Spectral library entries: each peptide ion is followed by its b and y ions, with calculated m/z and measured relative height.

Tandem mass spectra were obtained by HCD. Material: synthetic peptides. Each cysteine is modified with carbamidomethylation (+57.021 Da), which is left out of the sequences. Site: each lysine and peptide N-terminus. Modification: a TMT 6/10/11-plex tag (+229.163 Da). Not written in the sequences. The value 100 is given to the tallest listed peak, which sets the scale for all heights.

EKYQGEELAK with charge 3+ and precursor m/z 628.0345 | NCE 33
224.1601 1 y2++
358.7390 23 b2++
359.2128 18 b1
376.2757 47 y1
440.2707 30 b3++
447.3128 68 y2
504.2999 86 b4++
532.8107 28 b5++
560.3969 43 y3
597.3320 80 b6++
661.8533 100 b7++
689.4395 26 y4
716.4707 3 b2
718.3953 40 b8++
753.9139 21 b9++
762.4453 18 y9++
818.4821 8 y5
875.5035 23 y6
879.5340 2 b3
1003.5621 4 y7
1007.5926 2 b4
1166.6255 4 y8

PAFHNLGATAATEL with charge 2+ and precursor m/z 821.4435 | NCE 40
132.1019 4 y1
398.2601 24 b2
483.7716 100 b7++
519.2901 33 b8++
545.3285 67 b3
569.8140 6 b9++
605.3325 4 b10++
682.3874 35 b4
796.4304 26 b5
909.5144 7 b6
966.5359 11 b7
1037.5730 6 b8

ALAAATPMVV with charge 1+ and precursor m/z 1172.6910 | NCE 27
301.2073 3 b1
414.2914 7 b2
445.2479 6 y4
485.3285 13 b3
546.2956 3 y5
556.3656 21 b4
627.4027 37 b5
728.4504 100 b6
956.5436 9 b8
1055.6121 17 b9

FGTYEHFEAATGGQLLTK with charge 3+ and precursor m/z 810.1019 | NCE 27
376.2757 24 y1
416.2787 1 y5++
477.3234 55 y2
482.7399 56 b6++
523.8240 1 y8++
535.3077 1 b3
556.2742 31 b7++
559.3425 2 y9++
590.4075 58 y3
620.7955 88 b8++
656.3140 100 b9++
691.8326 75 b10++
698.3711 3 b4
703.4915 35 y4
732.9166 2 y12++
742.3564 24 b11++
770.8671 14 b12++
799.3779 24 b13++
801.4460 5 y13++
827.4137 20 b5
831.5501 10 y5
863.4072 50 b14++
888.5716 20 y6
919.9492 34 b15++
945.5930 39 y7
964.4726 12 b6
976.4912 13 b16++
1027.0150 4 b17++
1046.6407 28 y8
1111.5410 2 b7
1117.6779 13 y9
1188.7150 10 y10
1240.5836 3 b8
1311.6207 2 b9
1317.7576 6 y11
1382.6578 2 b10
1464.8259 2 y12

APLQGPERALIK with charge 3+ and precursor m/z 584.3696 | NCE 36
301.2073 55 b1
376.2757 33 y1
398.2601 3 b2
415.2947 22 y5++
489.3598 25 y2
511.3441 17 b3
528.3423 5 y7++
539.8140 17 b8++
556.8531 9 y8++
575.3325 4 b9++
602.4438 20 y3
620.8824 7 y9++
631.8746 8 b10++
639.4027 22 b4
673.4810 25 y4
677.4244 6 y10++
688.4166 8 b11++
696.4242 20 b5
725.9508 100 y11++
829.5821 1 y5
922.5195 10 b7
1112.6989 3 y8